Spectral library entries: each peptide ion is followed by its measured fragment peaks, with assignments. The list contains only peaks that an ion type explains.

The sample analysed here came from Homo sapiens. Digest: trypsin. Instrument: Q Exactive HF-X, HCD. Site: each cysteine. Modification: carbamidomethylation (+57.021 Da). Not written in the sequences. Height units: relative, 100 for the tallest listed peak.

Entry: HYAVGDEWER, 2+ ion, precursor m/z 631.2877
110.072 100 imm(H)
136.076 14 imm(Y)
175.120 31 y1
228.137 6 internal AVG
273.136 60 a2
301.131 76 b2
354.156 19 b3-H2O
372.166 12 b3
471.239 6 b4
619.281 16 y4
791.343 15 y6
961.443 57 y8
1124.508 34 y9
Posterior probability: 0.99

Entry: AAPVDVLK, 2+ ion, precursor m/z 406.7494
115.087 49 a2
129.103 15 y1-H2O
130.087 8 y1-NH3
143.082 23 b2
147.113 23 y1
169.134 21 internal PV-CO
197.129 10 internal PV
215.103 5 internal VD
260.197 8 y2
312.157 24 internal PVD
335.711 100 y6 2+
359.265 7 y3
411.225 31 internal PVDV
474.294 23 y4
524.307 7 internal PVDVL
573.363 18 y5
670.415 31 y6
Posterior probability: 0.99